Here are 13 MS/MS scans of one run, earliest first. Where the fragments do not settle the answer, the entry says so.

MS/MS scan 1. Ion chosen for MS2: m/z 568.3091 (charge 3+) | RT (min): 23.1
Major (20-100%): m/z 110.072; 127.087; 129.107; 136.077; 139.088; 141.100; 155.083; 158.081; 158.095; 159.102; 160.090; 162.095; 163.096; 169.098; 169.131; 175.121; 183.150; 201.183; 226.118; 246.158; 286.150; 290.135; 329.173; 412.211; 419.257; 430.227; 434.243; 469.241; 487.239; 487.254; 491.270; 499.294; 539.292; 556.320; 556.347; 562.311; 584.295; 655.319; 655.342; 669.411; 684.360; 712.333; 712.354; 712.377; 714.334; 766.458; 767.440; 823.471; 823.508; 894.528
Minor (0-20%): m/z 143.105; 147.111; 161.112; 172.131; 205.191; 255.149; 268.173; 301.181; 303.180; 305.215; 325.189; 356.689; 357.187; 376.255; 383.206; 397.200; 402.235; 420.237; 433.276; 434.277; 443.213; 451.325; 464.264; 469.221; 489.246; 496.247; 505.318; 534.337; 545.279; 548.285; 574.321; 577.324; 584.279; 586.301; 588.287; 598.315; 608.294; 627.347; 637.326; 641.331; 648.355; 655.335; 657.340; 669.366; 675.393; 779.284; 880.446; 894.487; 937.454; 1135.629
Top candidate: unknown

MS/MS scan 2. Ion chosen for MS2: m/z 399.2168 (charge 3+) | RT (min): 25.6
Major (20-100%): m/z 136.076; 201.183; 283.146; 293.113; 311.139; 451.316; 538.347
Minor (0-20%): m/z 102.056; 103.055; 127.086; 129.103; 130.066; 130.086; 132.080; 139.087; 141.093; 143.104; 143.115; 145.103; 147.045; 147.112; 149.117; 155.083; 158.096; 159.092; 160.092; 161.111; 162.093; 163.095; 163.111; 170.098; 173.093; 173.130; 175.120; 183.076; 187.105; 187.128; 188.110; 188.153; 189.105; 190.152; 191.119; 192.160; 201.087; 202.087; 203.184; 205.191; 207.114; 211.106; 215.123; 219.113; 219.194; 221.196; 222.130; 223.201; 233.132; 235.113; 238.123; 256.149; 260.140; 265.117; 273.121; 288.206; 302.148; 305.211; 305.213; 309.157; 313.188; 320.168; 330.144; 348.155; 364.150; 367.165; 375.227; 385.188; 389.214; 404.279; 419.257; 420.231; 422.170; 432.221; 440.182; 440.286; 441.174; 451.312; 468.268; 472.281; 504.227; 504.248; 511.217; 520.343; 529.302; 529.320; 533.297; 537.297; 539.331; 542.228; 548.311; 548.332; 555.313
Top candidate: not identified

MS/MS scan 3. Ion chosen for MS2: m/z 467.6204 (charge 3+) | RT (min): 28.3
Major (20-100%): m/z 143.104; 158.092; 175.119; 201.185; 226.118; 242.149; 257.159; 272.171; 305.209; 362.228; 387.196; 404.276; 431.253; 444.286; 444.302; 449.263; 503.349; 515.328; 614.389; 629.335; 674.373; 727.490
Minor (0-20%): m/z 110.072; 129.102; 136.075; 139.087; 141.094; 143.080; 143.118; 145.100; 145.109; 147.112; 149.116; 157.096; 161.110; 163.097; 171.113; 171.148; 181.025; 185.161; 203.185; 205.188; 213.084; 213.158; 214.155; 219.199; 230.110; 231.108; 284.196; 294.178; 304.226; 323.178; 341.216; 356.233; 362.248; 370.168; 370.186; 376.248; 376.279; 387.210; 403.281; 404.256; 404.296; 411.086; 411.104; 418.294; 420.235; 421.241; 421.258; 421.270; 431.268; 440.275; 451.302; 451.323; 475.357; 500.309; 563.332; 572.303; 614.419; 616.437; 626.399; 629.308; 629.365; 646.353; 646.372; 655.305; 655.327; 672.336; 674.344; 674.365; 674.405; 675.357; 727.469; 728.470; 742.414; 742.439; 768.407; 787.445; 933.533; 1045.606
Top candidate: none found

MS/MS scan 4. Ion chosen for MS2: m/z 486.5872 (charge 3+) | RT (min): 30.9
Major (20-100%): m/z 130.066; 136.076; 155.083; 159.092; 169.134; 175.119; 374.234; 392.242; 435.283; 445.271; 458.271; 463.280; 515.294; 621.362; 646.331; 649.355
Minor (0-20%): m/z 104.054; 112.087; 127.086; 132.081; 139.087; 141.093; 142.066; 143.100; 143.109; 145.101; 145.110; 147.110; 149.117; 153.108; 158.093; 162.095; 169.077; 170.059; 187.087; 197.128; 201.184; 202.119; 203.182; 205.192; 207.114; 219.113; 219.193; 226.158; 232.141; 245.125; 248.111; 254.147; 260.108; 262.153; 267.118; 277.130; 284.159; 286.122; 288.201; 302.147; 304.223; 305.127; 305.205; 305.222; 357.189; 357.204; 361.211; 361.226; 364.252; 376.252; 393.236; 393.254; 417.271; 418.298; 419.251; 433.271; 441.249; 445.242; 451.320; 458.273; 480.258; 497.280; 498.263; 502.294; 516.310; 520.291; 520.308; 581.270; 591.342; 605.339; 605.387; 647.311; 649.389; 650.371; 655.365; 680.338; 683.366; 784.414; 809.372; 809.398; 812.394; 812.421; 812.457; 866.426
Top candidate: unidentified

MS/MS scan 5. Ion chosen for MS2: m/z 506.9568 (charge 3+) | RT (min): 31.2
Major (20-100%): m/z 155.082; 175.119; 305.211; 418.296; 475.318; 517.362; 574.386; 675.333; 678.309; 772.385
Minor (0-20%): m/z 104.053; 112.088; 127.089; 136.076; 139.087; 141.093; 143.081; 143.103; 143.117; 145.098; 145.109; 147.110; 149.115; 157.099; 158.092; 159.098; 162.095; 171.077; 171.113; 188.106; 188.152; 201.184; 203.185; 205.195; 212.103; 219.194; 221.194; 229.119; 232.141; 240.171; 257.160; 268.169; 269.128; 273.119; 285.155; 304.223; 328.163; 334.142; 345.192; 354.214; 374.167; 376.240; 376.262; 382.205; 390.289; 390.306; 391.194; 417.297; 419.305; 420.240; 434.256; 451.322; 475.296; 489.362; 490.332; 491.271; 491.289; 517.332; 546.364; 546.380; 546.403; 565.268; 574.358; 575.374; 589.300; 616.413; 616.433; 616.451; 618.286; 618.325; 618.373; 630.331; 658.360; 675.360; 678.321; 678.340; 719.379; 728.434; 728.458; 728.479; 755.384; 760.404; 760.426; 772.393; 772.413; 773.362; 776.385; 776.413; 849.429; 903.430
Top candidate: (+304.21)-LVGGPSRC(+57.02)RGR
Assignment confidence: 0.50
Next best: another sequence or form (0.50)
Fragment ions: 112.088 [Imm-R-NH3], 158.092 [y(1)-NH3], 175.119 [y(1)], 212.103 [GGP internal], 232.141 [y(2)], 305.211 [tag ion], 390.306 [a(1)], 418.296 [b(1)], 489.362 [a(2)], 517.362 [b(2)], 574.386 [b(3)], 728.458 [b(5)]

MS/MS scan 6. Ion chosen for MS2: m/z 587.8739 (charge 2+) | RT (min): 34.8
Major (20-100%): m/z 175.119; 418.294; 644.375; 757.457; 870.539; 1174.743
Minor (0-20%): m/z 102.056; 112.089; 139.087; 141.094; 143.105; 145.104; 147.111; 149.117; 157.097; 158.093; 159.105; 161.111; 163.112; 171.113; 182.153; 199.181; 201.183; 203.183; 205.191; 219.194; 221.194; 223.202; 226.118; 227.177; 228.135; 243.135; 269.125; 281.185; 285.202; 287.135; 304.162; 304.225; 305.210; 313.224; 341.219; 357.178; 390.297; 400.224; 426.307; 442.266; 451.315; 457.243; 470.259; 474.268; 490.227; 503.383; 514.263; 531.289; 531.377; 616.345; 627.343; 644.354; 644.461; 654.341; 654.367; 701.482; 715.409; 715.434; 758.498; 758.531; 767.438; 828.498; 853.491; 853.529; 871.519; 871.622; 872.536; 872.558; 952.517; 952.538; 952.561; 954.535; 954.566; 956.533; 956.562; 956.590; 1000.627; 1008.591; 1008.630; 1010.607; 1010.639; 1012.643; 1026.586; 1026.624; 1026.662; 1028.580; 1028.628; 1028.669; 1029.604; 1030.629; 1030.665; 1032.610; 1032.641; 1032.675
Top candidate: (+304.21)-LILGGLER
Assignment confidence: 0.95
Monoisotopic mass: 1173.7388 Da
Source protein: Microsomal triglyceride transfer protein large subunit (MTTP, A0ABI7ZNJ9)
Residues: 456-463
Fragment ions: 102.056 [Imm-E], 158.093 [y(1)-NH3], 175.119 [y(1)], 228.135 [LGG internal], 287.135 [y(2)-NH3], 304.162 [y(2)], 305.210 [tag ion], 341.219 [ILGG internal], 357.178 [GGLE internal], 390.297 [a(1)], 400.224 [y(3)-NH3], 418.294 [b(1)], 457.243 [y(4)-NH3], 474.268 [y(4)], 503.383 [a(2)], 514.263 [y(5)-NH3], 531.289 [y(5)], 531.377 [b(2)], 627.343 [y(6)-NH3], 644.375 [y(6)], 644.461 [b(3)], 701.482 [b(4)], 757.457 [y(7)], 758.498 [b(5)], 1000.627 [b(7)], 1174.743 [precursor]

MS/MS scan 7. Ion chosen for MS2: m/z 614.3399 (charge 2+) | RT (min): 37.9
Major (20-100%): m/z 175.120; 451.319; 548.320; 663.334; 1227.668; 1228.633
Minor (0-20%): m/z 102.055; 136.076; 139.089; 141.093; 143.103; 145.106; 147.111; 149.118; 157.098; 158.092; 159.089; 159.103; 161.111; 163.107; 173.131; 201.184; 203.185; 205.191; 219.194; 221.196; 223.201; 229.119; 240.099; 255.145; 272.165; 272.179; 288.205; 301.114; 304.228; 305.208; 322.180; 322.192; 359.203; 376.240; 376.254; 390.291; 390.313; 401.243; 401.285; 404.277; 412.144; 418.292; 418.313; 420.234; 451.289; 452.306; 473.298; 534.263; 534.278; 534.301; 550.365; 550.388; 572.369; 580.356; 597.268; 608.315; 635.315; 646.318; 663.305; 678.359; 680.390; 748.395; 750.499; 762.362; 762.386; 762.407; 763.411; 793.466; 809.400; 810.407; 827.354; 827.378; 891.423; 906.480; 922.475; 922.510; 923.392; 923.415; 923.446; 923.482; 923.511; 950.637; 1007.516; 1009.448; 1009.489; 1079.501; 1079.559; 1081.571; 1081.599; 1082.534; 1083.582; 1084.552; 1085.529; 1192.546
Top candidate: (+304.21)-LEFPDFR
Assignment confidence: 0.25
Next best: another sequence or form (0.75)
Fragment ions: 102.055 [Imm-E], 158.092 [y(1)-NH3], 175.120 [y(1)], 305.208 [tag ion], 322.180 [y(2)], 418.292 [b(1)], 534.263 [y(4)], 906.480 [b(5)]

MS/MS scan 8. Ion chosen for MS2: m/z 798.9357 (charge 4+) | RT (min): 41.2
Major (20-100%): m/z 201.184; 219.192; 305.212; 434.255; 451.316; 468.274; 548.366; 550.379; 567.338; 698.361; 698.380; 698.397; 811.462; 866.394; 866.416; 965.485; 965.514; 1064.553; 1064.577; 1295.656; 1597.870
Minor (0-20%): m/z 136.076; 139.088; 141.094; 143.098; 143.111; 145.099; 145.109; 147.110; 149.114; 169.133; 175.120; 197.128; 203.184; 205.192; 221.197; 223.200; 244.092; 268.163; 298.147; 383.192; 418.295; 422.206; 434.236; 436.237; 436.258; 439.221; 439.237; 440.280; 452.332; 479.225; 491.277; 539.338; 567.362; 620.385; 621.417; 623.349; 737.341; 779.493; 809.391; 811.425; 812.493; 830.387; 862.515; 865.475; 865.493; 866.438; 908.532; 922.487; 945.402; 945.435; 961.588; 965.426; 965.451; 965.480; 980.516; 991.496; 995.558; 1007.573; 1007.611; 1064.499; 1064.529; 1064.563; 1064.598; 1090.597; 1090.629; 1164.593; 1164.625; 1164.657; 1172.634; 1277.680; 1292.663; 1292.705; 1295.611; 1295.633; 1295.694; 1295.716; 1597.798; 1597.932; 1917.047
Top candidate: none found

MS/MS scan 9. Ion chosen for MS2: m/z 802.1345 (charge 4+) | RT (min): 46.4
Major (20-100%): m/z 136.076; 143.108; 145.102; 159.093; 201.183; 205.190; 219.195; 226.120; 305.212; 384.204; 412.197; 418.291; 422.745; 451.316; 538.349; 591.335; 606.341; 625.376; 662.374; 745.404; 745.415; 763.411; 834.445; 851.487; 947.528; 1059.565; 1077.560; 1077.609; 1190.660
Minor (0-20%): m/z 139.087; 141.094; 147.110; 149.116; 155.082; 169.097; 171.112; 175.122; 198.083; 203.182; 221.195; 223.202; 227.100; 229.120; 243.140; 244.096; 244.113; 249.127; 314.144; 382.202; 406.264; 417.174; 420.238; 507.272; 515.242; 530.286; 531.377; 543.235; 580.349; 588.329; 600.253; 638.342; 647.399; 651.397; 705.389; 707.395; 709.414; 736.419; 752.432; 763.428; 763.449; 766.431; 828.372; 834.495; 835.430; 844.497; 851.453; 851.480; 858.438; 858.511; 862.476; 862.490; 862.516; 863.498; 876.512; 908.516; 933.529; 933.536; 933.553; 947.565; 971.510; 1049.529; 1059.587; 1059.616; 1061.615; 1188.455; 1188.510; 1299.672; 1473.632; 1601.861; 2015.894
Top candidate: not identified

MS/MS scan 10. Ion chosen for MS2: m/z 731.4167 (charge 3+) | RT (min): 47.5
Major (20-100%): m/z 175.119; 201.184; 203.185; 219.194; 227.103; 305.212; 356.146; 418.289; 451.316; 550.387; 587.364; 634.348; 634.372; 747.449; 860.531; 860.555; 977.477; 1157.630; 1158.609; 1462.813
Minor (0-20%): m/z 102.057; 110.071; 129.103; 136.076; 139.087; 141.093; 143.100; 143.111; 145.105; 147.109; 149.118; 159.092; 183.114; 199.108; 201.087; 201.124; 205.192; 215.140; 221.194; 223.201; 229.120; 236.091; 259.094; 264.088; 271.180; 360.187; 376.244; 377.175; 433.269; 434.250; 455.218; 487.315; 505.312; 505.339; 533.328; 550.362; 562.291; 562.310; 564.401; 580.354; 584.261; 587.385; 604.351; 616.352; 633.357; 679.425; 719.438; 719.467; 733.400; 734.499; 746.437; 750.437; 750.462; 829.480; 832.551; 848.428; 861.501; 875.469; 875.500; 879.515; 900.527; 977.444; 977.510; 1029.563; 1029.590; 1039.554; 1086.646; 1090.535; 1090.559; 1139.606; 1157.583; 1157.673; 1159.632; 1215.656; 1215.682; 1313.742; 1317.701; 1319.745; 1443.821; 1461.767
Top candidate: unknown

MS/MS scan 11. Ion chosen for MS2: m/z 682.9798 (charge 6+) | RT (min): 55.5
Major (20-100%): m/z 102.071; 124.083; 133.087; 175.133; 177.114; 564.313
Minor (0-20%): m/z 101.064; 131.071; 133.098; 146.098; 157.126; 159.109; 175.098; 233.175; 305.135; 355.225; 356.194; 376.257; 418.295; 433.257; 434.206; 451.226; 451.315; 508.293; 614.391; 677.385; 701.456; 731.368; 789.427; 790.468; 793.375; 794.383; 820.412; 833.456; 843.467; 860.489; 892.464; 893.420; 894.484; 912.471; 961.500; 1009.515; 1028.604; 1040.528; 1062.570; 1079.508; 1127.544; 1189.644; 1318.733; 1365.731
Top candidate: unassigned

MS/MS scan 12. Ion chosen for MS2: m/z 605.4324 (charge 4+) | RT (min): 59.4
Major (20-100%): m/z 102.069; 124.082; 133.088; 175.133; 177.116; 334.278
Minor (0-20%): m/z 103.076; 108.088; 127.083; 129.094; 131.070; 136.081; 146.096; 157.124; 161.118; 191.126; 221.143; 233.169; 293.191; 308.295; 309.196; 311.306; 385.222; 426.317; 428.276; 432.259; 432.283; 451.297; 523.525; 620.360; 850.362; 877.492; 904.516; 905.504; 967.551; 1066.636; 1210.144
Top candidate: no reliable match

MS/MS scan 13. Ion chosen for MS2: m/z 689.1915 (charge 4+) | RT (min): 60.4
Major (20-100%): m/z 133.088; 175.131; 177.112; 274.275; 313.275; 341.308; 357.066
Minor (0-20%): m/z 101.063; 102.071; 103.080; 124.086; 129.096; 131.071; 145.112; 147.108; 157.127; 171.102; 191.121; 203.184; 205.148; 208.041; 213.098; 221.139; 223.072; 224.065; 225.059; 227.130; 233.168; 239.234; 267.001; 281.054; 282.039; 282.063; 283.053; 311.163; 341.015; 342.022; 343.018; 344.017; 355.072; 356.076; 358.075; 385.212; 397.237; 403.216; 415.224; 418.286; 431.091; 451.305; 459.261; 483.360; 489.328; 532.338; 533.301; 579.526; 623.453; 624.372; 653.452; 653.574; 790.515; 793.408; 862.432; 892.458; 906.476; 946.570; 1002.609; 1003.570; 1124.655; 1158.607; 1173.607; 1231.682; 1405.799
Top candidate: unknown

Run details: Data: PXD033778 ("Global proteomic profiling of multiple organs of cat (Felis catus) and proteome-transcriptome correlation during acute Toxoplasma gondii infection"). Organism: Felis catus. Digestion: trypsin. Mass spectrometer: TripleTOF 5600.